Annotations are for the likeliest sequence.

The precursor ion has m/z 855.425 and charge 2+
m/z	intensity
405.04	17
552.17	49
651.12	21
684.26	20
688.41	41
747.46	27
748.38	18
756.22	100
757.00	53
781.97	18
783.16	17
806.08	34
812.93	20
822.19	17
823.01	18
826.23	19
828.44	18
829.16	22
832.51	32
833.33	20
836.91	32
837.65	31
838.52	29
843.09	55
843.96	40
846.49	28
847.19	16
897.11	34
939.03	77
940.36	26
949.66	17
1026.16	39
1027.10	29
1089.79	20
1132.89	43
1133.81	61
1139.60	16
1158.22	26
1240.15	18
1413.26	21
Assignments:
405.04,y4
552.17,y5
651.12,y6
781.97,y7
897.11,y8
1026.16,y9
1240.15,y11
756.22,y14^2
806.08,y15^2
684.26,b7
1158.22,b11
846.49,parent-18^2
1027.10,y9 M+1
Candidate: VVVGDTLEDMVFNSGK (99%)
Modified residues: none
Backbone bonds with an ion: 9 of 15
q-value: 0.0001
Stretches of unproven order: V3-D5, T6-L7, N13-K16

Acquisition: Proteolysis: trypsin. Fragmentation type: CID. Fragment tolerance: 0.5 m/z.